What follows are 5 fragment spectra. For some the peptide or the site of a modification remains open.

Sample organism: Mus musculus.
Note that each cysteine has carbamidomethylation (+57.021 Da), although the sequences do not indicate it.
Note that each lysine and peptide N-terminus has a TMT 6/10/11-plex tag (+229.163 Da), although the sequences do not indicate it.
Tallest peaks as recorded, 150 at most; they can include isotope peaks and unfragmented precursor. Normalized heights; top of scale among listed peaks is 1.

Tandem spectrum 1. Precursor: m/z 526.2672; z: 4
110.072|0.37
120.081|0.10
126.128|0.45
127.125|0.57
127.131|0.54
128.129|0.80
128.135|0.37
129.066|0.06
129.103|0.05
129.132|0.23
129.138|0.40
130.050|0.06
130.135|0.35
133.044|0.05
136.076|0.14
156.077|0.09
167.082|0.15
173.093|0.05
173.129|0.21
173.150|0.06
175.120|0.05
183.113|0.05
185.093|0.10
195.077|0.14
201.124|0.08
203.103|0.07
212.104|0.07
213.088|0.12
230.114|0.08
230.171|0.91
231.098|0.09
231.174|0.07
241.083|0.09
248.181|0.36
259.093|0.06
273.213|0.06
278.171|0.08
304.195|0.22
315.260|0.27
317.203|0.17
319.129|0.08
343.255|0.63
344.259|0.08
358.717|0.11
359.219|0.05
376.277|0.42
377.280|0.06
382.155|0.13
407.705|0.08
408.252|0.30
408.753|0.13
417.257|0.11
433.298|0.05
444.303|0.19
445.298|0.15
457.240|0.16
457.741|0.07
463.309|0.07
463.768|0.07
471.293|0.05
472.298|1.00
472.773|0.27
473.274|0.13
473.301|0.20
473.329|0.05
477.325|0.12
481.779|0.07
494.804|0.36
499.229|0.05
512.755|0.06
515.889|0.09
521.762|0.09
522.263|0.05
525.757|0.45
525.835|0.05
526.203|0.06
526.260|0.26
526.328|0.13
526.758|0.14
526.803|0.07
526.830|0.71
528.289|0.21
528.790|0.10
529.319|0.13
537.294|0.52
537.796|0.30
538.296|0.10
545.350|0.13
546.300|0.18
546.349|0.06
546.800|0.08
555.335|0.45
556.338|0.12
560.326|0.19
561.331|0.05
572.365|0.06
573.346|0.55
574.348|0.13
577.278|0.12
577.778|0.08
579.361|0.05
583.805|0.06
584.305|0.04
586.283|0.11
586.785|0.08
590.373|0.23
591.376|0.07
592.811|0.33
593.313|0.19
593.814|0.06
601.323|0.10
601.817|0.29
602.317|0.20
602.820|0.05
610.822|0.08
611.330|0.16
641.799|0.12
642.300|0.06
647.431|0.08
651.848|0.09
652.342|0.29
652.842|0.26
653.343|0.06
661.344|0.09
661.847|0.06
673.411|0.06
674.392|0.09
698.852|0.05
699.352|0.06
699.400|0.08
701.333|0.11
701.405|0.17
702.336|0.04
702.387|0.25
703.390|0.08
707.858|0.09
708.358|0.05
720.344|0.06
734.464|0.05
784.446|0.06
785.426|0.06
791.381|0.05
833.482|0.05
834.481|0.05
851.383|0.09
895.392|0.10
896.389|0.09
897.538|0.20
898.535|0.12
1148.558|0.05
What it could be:
#1 IETQTQ[Deamidated]EEVRDS[Phospho]K [very likely]
#2 IETQ[Deamidated]TQEEVRDS[Phospho]K [long shot]
Too few site-determining ions to place the modification firmly.
Molecular formula: C79[13C]8H147N20[15N]2O35P | Monoisotopic mass: 2101.0346 Da
Ions assigned for the leading candidate:
376.277,y1
407.705,y4(2+)
457.240,y5(2+)
521.762,y6(2+)
586.283,y7(2+)
701.333,y9(2+)
343.255,b1
472.298,b2
573.346,b3
701.405,b4
445.298,y2-H3PO4
560.326,y3-H3PO4
358.717,y4-H3PO4(2+)
408.252,y5-H3PO4(2+)
472.773,y6-H3PO4(2+)
512.755,y6-H2O(2+)
537.294,y7-H3PO4(2+)
577.278,y7-H2O(2+)
601.817,y8-H3PO4(2+)
641.799,y8-H2O(2+)
652.342,y9-H3PO4(2+)
555.335,b3-H2O
784.446,b5-H2O
785.426,b5-NH3
315.260,a1
444.303,a2
545.350,a3
673.411,a4
526.260,precursor(4+)
203.103,int(ET-CO)
212.104,int(TQ-H2O)
213.088,int(ET-H2O)
230.114,int(TQ)
231.098,int(ET)
241.083,int(Q[Deamidated]E-H2O)
259.093,int(Q[Deamidated]E)
230.171,whole tag
126.128,reporter
127.125,reporter
127.131,reporter
128.129,reporter
128.135,reporter
129.132,reporter
129.138,reporter
130.135,reporter
231.174,whole tag+i
344.259,b1+i
359.219,y4-H3PO4(2+)+i
377.280,y1+i
408.753,y5-H3PO4(2+)+i
457.741,y5(2+)+i
473.274,y6-H3PO4(2+)+i
473.301,b2+i
522.263,y6(2+)+i
537.796,y7-H3PO4(2+)+i
538.296,y7-H3PO4(2+)+2i
546.349,a3+i
556.338,b3-H2O+i
561.331,y3-H3PO4+i
574.348,b3+i
577.778,y7-H2O(2+)+i
586.785,y7(2+)+i
602.317,y8-H3PO4(2+)+i
602.820,y8-H3PO4(2+)+2i
642.300,y8-H2O(2+)+i
652.842,y9-H3PO4(2+)+i
653.343,y9-H3PO4(2+)+2i

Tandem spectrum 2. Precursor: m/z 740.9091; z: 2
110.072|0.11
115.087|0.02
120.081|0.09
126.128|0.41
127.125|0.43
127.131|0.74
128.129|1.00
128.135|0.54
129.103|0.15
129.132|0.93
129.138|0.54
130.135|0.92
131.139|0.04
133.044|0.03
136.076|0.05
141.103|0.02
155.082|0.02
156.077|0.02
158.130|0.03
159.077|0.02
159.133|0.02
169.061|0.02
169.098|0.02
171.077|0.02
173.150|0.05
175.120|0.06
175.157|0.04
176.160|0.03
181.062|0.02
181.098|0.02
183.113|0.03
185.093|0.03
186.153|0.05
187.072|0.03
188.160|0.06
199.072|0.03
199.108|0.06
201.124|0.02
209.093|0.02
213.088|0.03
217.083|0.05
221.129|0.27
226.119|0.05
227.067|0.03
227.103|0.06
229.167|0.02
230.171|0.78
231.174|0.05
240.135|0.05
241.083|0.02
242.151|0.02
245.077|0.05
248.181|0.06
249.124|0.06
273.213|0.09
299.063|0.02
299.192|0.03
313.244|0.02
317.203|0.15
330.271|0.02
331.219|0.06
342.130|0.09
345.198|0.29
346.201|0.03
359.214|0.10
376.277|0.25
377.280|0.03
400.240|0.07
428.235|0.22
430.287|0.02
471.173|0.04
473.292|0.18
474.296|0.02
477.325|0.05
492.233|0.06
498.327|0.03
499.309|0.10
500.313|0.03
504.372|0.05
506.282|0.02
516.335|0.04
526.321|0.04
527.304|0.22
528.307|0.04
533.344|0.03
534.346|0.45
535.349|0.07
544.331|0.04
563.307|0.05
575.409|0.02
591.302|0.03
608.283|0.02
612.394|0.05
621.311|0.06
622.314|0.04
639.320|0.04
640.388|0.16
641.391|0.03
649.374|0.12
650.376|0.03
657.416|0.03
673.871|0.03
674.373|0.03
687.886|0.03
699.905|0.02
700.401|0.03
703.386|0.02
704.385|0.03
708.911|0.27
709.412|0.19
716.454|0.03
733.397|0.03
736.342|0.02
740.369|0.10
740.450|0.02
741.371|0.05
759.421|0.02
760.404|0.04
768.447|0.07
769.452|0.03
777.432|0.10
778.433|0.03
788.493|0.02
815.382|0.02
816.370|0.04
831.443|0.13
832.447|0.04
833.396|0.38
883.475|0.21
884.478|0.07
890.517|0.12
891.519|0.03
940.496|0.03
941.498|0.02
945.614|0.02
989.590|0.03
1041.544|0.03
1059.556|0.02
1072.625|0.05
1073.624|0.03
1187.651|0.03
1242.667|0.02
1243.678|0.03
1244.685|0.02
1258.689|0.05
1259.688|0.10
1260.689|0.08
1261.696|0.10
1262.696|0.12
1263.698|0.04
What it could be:
#1 N[Deamidated]M[Oxidation]VLQN[Deamidated]GTK [near certain]
Molecular formula: C57[13C]8H111N13[15N]2O21S | Monoisotopic mass: 1479.8009 Da
Ions assigned:
376.277,y1
477.325,y2
534.346,y3
649.374,y4
777.432,y5
890.517,y6
989.590,y7
345.198,b1
492.233,b2
591.302,b3
704.385,b4
516.335,y3-H2O
759.421,y5-H2O
760.404,y5-NH3
1072.625,y8-CH4SO
428.235,b2-CH4SO
527.304,b3-CH4SO
640.388,b4-CH4SO
768.447,b5-CH4SO
883.475,b6-CH4SO
940.496,b7-CH4SO
1041.544,b8-CH4SO
317.203,a1
563.307,a3
708.911,precursor-CH4SO(2+)
230.171,whole tag
126.128,reporter
127.125,reporter
127.131,reporter
128.129,reporter
128.135,reporter
129.132,reporter
129.138,reporter
130.135,reporter
131.139,reporter
231.174,whole tag+i
346.201,b1+i
377.280,y1+i
528.307,b3-CH4SO+i
535.349,y3+i
641.391,b4-CH4SO+i
650.376,y4+i
709.412,precursor-CH4SO(2+)+i
769.452,b5-CH4SO+i
778.433,y5+i
884.478,b6-CH4SO+i
891.519,y6+i
941.498,b7-CH4SO+i
1073.624,y8-CH4SO+i

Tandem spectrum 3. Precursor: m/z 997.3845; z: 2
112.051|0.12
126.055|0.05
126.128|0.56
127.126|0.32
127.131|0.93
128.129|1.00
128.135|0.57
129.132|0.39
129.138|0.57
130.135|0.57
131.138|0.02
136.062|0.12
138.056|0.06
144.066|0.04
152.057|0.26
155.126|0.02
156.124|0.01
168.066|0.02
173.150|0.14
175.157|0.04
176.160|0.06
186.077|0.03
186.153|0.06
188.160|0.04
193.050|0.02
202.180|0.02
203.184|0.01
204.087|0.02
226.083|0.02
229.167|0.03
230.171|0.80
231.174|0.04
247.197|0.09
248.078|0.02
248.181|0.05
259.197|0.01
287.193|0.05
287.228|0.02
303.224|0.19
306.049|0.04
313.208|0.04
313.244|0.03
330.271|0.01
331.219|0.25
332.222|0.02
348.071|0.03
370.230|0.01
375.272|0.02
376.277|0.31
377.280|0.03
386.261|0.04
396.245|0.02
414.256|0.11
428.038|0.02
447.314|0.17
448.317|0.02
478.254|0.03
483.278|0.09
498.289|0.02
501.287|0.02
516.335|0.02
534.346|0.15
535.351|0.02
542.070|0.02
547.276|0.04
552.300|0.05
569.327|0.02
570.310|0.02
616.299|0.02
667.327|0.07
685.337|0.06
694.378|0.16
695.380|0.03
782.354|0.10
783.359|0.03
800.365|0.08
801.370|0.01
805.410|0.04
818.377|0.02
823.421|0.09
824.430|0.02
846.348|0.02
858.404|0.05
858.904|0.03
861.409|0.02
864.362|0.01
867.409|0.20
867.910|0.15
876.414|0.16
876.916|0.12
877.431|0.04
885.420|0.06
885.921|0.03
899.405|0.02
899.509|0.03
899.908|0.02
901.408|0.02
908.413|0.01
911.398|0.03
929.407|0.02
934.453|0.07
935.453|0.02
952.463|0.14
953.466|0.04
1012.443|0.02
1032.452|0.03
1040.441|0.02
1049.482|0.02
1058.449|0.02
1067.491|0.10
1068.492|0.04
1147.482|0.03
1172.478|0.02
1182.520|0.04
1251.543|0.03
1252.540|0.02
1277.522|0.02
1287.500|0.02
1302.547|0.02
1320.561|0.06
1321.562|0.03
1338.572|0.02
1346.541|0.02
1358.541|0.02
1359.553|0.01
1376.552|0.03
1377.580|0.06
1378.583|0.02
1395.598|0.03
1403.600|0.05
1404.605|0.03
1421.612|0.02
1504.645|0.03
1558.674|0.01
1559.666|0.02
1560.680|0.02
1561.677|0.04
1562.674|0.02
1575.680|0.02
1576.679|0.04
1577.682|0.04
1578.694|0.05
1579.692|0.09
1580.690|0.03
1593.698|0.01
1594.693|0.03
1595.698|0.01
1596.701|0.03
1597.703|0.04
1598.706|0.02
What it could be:
#1 TM[Oxidation]S[Phospho]S[Phospho]DDEECSAK [very likely]
Molecular formula: C66[13C]8H124N16[15N]2O37P2S2 | Monoisotopic mass: 1992.7501 Da
Ions assigned:
376.277,y1
447.314,y2
534.346,y3
694.378,y4
823.421,y5
952.463,y6
1067.491,y7
1182.520,y8
331.219,b1
478.254,b2
516.335,y3-H2O
805.410,y5-H2O
934.453,y6-H2O
1049.482,y7-H2O
1251.543,y9-H3PO4
414.256,b2-CH4SO
547.276,b3-H3PO4
303.224,a1
230.171,whole tag
126.128,reporter
127.126,reporter
127.131,reporter
128.129,reporter
128.135,reporter
129.132,reporter
129.138,reporter
130.135,reporter
131.138,reporter
231.174,whole tag+i
332.222,b1+i
377.280,y1+i
448.317,y2+i
535.351,y3+i
695.380,y4+i
824.430,y5+i
935.453,y6-H2O+i
953.466,y6+i
1068.492,y7+i
1252.540,y9-H3PO4+i

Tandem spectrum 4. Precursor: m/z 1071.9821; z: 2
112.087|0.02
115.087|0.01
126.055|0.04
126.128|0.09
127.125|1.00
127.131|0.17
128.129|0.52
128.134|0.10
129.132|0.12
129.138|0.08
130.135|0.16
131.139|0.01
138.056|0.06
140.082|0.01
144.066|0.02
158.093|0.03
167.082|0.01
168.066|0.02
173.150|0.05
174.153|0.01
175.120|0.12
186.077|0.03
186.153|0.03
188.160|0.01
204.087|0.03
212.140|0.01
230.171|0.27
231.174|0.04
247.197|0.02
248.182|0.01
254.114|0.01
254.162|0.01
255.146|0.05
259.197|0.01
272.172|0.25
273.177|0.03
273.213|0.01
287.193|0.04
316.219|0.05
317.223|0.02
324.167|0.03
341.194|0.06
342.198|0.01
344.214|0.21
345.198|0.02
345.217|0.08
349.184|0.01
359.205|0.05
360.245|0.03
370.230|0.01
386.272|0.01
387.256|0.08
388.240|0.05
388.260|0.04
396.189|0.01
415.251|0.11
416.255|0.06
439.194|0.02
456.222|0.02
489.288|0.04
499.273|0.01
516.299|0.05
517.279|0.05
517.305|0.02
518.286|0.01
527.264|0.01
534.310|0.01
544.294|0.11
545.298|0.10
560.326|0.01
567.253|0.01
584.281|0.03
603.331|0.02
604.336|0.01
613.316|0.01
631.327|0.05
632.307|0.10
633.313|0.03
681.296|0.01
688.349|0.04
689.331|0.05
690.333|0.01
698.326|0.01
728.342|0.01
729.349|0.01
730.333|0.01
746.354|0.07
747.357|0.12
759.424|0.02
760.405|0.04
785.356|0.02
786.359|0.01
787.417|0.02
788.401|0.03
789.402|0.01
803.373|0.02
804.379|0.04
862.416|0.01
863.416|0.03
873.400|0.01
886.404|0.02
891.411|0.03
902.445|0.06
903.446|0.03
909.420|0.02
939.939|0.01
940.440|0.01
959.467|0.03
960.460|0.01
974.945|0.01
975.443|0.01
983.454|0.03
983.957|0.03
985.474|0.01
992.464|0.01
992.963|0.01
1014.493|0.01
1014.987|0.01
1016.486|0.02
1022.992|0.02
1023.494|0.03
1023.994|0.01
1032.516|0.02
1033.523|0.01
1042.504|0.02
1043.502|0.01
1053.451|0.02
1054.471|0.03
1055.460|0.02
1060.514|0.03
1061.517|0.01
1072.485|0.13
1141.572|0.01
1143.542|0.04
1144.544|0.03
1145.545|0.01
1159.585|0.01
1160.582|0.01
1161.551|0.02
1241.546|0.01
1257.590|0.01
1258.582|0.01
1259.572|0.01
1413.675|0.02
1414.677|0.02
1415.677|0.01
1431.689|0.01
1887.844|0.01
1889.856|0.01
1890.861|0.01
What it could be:
#1 GTEN[Deamidated]GVNGTVTSNGADS[Phospho]PR [toss-up]
#2 GTENGVN[Deamidated]GTVTSNGADS[Phospho]PR [toss-up]
Too few site-determining ions to place the modification firmly.
Ions assigned for the leading candidate:
175.120,y1
272.172,y2
287.193,b1
388.240,b2
517.279,b3
632.307,b4
689.331,b5
788.401,b6
902.445,b7
959.467,b8
1060.514,b9
1159.585,b10
158.093,y1-NH3
254.162,y2-H2O
255.146,y2-NH3
341.194,y3-H3PO4
456.222,y4-H3PO4
527.264,y5-H3PO4
584.281,y6-H3PO4
698.326,y7-H3PO4
785.356,y8-H3PO4
886.404,y9-H3PO4
985.474,y10-H3PO4
1143.542,y12-H3PO4
1257.590,y13-H3PO4
1413.675,y15-H3PO4
370.230,b2-H2O
499.273,b3-H2O
1042.504,b9-H2O
1141.572,b10-H2O
259.197,a1
360.245,a2
489.288,a3
760.405,a6
1032.516,a9
1022.992,precursor-H3PO4(2+)
112.087,imm R-NH3
230.171,whole tag
126.128,reporter
127.125,reporter
127.131,reporter
128.129,reporter
128.134,reporter
129.132,reporter
129.138,reporter
130.135,reporter
131.139,reporter
231.174,whole tag+i
273.177,y2+i
342.198,y3-H3PO4+i
518.286,b3+i
633.313,b4+i
690.333,b5+i
786.359,y8-H3PO4+i
789.402,b6+i
903.446,b7+i
960.460,b8+i
1023.494,precursor-H3PO4(2+)+i
1023.994,precursor-H3PO4(2+)+2i
1033.523,a9+i
1043.502,b9-H2O+i
1061.517,b9+i
1144.544,y12-H3PO4+i
1145.545,y12-H3PO4+2i
1160.582,b10+i
1258.582,y13-H3PO4+i
1259.572,y13-H3PO4+2i
1414.677,y15-H3PO4+i
1415.677,y15-H3PO4+2i

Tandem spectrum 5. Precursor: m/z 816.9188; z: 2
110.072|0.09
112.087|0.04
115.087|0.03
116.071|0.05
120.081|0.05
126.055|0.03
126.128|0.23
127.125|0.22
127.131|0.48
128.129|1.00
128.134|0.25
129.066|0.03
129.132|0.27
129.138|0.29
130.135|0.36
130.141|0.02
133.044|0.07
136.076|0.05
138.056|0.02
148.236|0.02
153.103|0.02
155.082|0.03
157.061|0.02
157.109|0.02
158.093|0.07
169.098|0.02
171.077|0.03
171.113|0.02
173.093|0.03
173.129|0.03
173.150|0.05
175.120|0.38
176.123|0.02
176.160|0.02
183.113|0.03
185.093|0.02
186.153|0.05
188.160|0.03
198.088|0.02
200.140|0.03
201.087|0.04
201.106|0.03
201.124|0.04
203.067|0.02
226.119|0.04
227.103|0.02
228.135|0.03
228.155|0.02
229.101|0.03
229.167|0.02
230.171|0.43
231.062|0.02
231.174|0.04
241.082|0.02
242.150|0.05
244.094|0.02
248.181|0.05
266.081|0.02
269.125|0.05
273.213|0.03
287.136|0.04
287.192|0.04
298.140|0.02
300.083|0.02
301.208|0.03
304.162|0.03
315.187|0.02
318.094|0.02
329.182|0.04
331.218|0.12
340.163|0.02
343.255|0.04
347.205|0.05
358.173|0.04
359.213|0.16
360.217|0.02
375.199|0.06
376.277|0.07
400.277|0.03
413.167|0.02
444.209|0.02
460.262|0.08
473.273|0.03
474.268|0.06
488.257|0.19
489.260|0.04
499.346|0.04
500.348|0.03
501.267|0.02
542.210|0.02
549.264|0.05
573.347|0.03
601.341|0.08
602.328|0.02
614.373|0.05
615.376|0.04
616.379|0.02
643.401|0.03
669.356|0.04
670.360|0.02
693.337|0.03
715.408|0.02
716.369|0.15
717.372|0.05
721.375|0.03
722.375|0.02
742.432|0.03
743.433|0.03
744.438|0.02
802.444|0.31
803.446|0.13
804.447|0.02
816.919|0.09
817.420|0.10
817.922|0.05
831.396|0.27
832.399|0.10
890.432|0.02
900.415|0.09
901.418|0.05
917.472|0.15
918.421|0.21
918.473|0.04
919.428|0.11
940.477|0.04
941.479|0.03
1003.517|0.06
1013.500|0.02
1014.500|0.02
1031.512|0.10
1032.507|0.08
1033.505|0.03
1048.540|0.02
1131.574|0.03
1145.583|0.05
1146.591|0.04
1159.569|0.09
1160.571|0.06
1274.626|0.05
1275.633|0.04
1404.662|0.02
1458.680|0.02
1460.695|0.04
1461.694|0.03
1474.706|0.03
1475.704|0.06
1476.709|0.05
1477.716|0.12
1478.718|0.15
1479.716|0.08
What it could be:
#1 Q[Deamidated]ELN[Deamidated]DSLQVAER [near certain]
Molecular formula: C65[13C]4H114N17[15N]O27 | Monoisotopic mass: 1631.8205 Da
Ions assigned:
175.120,y1
304.162,y2
375.199,y3
474.268,y4
602.328,y5
715.408,y6
802.444,y7
917.472,y8
1145.583,y10
1274.626,y11
359.213,b1
488.257,b2
601.341,b3
716.369,b4
831.396,b5
918.421,b6
1031.512,b7
1159.569,b8
157.109,y1-H2O
158.093,y1-NH3
287.136,y2-NH3
358.173,y3-NH3
900.415,b6-H2O
1013.500,b7-H2O
331.218,a1
460.262,a2
573.347,a3
890.432,a6
1003.517,a7
1131.574,a8
816.919,precursor(2+)
171.113,int(VA)
173.093,int(AE-CO)
173.129,int(SL-CO)
183.113,int(SL-H2O)
200.140,int(QV-CO)
201.087,int(AE)
201.124,int(SL)
203.067,int(DS)
228.135,int(QV)
231.062,int(N[Deamidated]D)
242.150,int(LQ)
300.083,int(N[Deamidated]DS-H2O)
318.094,int(N[Deamidated]DS)
329.182,int(SLQ)
444.209,int(DSLQ)
112.087,imm R-NH3
230.171,whole tag
126.128,reporter
127.125,reporter
127.131,reporter
128.129,reporter
128.134,reporter
129.132,reporter
129.138,reporter
130.135,reporter
130.141,reporter
176.123,y1+i
231.174,whole tag+i
360.217,b1+i
489.260,b2+i
717.372,b4+i
803.446,y7+i
804.447,y7+2i
817.420,precursor(2+)+i
817.922,precursor(2+)+2i
832.399,b5+i
901.418,b6-H2O+i
918.473,y8+i
919.428,b6+i
1014.500,b7-H2O+i
1032.507,b7+i
1033.505,b7+2i
1146.591,y10+i
1160.571,b8+i
1275.633,y11+i